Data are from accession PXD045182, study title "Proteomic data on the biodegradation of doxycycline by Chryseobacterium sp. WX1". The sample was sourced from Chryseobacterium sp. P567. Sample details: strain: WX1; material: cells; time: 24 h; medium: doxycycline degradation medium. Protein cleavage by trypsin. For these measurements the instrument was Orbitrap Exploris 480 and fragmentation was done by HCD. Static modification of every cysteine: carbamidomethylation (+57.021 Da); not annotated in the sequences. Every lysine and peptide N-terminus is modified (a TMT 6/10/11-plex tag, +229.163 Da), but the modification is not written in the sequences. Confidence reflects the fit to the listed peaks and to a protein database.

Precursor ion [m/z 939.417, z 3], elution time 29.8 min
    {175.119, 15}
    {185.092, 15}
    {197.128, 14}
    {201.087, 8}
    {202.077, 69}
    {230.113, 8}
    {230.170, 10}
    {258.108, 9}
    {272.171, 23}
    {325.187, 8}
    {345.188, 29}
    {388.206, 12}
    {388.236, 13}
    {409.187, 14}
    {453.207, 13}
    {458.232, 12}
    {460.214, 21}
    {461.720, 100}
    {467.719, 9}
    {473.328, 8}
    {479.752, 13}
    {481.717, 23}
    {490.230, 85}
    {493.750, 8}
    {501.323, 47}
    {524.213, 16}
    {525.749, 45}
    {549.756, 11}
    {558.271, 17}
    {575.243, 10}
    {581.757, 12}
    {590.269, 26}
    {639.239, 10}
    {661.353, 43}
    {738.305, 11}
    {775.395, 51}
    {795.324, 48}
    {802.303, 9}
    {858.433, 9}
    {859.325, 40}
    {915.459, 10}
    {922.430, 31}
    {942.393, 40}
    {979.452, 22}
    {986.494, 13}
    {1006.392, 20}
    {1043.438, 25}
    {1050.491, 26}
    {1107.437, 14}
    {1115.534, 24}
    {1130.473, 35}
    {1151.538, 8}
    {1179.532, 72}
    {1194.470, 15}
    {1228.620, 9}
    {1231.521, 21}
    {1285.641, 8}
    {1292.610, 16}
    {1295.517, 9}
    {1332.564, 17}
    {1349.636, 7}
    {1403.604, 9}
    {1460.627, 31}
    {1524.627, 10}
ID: GTICNM[Oxidation]GAEIGATTSTFGYDDSM[Oxidation]R - 99%
Modified residues: oxidation on M6 and oxidation on M23 | Monoisotopic mass: 2815.2302 Da | Intensity explained: 64% | Cleavages seen: 20 of 23 | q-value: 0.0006 | Residues the ladder does not order: G1-T2, A12-T13, S22-M23
Labelled peaks:
175.119,y1
409.187,y3
524.213,y4
639.239,y5
802.303,y6
859.325,y7
1006.392,y8
1107.437,y9
1194.470,y10
1295.517,y11
1524.627,y14
388.236,b2
501.323,b3
661.353,b4
775.395,b5
922.430,b6
979.452,b7
1050.491,b8
1179.532,b9
1292.610,b10
1349.636,b11
345.188,y3-CH4SO
460.214,y4-CH4SO
575.243,y5-CH4SO
738.305,y6-CH4SO
795.324,y7-CH4SO
942.393,y8-CH4SO
1043.438,y9-CH4SO
1130.473,y10-CH4SO
1231.521,y11-CH4SO
1332.564,y12-CH4SO
1403.604,y13-CH4SO
1460.627,y14-CH4SO
858.433,b6-CH4SO
915.459,b7-CH4SO
986.494,b8-CH4SO
1115.534,b9-CH4SO
1228.620,b10-CH4SO
1285.641,b11-CH4SO
473.328,a3
1151.538,a9
230.113,internal-GAT
258.108,internal-GAE
230.170,cleaved tag